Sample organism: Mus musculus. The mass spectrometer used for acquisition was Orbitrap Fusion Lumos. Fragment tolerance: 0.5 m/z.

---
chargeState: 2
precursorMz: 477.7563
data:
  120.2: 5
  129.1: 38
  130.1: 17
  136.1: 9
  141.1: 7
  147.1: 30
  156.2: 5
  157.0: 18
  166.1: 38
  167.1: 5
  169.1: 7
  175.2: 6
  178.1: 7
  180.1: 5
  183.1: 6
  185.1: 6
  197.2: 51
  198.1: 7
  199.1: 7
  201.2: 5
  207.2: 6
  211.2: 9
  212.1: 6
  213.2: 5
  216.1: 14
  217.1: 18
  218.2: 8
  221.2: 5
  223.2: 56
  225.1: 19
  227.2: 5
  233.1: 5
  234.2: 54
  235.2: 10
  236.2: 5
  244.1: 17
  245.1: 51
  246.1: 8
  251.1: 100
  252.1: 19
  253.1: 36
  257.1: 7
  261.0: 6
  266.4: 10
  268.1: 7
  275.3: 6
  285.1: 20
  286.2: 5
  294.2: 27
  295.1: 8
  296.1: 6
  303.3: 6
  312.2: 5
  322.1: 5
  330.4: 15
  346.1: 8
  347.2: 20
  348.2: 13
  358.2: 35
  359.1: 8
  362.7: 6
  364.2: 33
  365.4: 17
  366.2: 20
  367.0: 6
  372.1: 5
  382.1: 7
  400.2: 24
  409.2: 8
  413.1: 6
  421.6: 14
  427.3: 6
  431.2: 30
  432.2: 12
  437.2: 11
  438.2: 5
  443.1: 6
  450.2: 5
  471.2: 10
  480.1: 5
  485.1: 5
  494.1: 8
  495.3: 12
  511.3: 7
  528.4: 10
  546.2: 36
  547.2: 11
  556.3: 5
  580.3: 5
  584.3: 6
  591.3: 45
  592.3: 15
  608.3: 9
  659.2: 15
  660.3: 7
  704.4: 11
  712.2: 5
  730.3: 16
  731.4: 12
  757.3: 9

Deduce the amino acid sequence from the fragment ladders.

For the precursor at m/z 477.7563 in charge state 2+, the neutral mass is 953.498 Da.

In the y series, reading runs from the C-terminus and begins at water plus a proton (19.018):
y1 147.1: +128.1 = K/Q
y2 294.2: +147.1 = F
y3 431.2: +137.0 = H
y4 546.2: +115.0 = D
y5 659.2: +113.0 = L/I
y6 730.3: +71.1 = A
Taking the last y ion from MH+ leaves 224.2 = a gap consistent with H + S

Here is the b series, read from the N-terminus and starting from a proton (1.007):
b2 225.1: +224.1 = a gap consistent with H + S
b3 296.1: +71.0 = A
b4 409.2: +113.1 = L/I

These singly charged ions give only part of the sequence: <224.1>ALDHF(K/Q). L is written for L/I.

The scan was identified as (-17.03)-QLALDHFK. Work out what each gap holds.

- (-17.03)-QL: calculated 224.116, observed 224.1
Peptide mass: 953.497 Da (calculated).

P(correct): 0.99
Peaks accounted for: 129.1 is y1-18, 147.1 is y1, 197.2 is a2, 225.1 is b2, 268.1 is a3, 294.2 is y2, 296.1 is b3, 409.2 is b4, 431.2 is y3, 546.2 is y4, 547.2 is y4 iso1, 659.2 is y5, 660.3 is y5 iso1, 730.3 is y6